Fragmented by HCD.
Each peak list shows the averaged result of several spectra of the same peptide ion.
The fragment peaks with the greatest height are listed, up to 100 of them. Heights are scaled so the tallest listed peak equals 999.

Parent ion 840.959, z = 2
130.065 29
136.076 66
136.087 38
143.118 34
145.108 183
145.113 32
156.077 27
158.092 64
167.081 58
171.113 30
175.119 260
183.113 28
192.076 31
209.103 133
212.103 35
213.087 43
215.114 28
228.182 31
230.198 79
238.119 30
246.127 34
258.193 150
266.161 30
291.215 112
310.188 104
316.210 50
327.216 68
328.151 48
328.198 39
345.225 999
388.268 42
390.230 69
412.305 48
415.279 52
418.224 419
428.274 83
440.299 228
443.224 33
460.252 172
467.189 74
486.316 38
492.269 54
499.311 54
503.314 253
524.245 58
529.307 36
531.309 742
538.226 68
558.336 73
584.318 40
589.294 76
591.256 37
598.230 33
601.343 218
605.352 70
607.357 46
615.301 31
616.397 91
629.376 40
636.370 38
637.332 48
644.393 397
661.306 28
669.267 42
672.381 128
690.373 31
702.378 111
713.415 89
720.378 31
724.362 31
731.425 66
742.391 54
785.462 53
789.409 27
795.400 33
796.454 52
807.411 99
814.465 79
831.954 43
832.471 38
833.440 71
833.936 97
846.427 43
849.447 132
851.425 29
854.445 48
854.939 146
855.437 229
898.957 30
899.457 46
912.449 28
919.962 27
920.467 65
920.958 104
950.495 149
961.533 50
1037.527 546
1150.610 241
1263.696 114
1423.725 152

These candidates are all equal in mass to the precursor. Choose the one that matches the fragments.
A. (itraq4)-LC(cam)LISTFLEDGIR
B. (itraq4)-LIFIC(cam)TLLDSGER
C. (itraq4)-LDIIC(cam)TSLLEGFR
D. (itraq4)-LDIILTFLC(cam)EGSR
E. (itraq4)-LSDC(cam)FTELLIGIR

A = (itraq4)-LC(cam)LISTFLEDGIR.

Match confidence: near certain
Peaks accounted for:
m/z 143.118: int(GI-CO)
m/z 145.108: tag ion
m/z 158.092: y1-NH3
m/z 171.113: int(GI)
m/z 175.119: y1
m/z 230.198: a1
m/z 258.193: b1
m/z 327.216: y3-H2O
m/z 328.198: y3-NH3
m/z 345.225: y3
m/z 390.230: a2
m/z 418.224: b2
m/z 443.224: y4-NH3
m/z 460.252: y4
m/z 503.314: a3
m/z 531.309: b3
m/z 589.294: y5
m/z 616.397: a4
m/z 644.393: b4
m/z 702.378: y6
m/z 713.415: b5-H2O
m/z 731.425: b5
m/z 814.465: b6-H2O
m/z 831.954: precursor-H2O++
m/z 832.471: b6
m/z 849.447: y7
m/z 950.495: y8
m/z 961.533: b7-H2O
m/z 1037.527: y9
m/z 1150.610: y10
m/z 1263.696: y11
m/z 1423.725: y12